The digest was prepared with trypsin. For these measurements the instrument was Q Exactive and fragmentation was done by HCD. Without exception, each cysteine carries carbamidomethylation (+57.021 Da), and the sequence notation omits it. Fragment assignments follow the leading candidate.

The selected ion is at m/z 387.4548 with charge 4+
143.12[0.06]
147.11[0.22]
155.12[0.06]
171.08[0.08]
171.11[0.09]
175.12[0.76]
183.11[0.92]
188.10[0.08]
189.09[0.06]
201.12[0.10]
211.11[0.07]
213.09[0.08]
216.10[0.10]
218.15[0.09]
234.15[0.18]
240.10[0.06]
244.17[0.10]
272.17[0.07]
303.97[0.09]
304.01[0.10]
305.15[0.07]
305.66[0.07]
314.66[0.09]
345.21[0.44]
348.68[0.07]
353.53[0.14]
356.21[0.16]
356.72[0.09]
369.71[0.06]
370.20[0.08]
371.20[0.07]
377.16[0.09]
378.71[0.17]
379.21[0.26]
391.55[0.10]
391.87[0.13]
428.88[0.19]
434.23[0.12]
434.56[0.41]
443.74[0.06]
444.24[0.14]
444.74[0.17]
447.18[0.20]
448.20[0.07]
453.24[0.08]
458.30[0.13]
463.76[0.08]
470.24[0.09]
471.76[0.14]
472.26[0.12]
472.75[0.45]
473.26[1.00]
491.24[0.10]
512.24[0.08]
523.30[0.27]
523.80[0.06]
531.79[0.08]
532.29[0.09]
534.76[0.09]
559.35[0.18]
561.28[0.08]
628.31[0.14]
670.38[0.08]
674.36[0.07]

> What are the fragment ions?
{"147.11": "y1 +K", "234.15": "y2 +S", "491.24": "y4 +QE", "628.31": "y5 +H", "314.66": "y5 2+", "371.20": "y6 2+ +I", "531.79": "y9 2+ +HAL", "473.26": "y12 3+ +VQQ", "305.66": "y5-H2O 2+", "211.11": "b2-H2O", "201.12": "a2", "532.29": "y9 2+ isotope"}

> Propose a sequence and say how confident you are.
1. EVQQHALIHQESK: 0.99

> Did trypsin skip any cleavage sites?
No missed sites.

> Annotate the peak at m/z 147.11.
The annotation at m/z 147.11 is y1, which stands for the last residue (K), charge 1+.

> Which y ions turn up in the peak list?
y1, y2, y4, y5, y6, y9 and y12.

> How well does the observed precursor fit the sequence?
Theoretical m/z = 387.4548, thus error = +0.1 ppm.